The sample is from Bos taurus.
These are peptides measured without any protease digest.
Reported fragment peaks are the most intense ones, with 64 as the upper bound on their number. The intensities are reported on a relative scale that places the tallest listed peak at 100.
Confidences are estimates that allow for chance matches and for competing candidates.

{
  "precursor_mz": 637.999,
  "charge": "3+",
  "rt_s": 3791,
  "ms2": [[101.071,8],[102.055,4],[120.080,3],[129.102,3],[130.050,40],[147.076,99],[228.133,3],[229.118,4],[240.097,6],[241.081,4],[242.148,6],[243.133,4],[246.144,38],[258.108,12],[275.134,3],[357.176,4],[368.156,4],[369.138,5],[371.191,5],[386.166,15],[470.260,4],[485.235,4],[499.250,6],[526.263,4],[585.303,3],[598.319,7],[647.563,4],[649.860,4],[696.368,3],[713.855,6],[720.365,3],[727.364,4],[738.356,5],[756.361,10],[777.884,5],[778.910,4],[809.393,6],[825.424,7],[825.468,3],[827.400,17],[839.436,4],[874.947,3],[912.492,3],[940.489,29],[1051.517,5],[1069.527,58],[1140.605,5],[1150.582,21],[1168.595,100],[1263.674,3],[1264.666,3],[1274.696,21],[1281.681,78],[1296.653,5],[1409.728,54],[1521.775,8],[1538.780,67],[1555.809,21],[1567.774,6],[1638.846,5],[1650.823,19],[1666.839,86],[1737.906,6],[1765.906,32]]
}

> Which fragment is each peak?
Q immonium (101.071); a1+ (102.055); F immonium (120.080); y1-NH3+ (130.050); y1+ (147.076); y2-H2O+ (228.133); y2-NH3+ (229.118); int. QE-H2O (240.097); int. IQ (242.148); int. LE (243.133); y2+ (246.144); int. QE (258.108); y3-NH3+ (357.176); int. QEQ-H2O (368.156); int. IQE (371.191); int. QEQ (386.166); int. EVIQ (470.260); y4-H2O+ (485.235); int. IQEQ (499.250); b9-H2O++ (526.263); b12-H2O++ (696.368); y6-NH3+ (727.364); b6-H2O+ (738.356); b6+ (756.361); b7-H2O+ (809.393); b7+ (827.400); b15-NH3++ (874.947); a8+ (912.492); b8+ (940.489); b9-H2O+ (1051.517); b9+ (1069.527); a10+ (1140.605); b10-H2O+ (1150.582); b10+ (1168.595); b11-H2O+ (1263.674); b11+ (1281.681); b12+ (1409.728); b13+ (1538.780); a14+ (1638.846); b14+ (1666.839); a15+ (1737.906); b15+ (1765.906)

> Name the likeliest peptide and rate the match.
EKHDFVALEVIQEQVQ
Confidence: confident

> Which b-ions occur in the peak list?
b6, b7, b8, b9, b10, b11, b12, b13, b14 and b15.

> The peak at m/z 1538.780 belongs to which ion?
Identity of m/z 1538.780: b13+ - the first 13 residues (EKHDFVALEVIQE), charge 1+.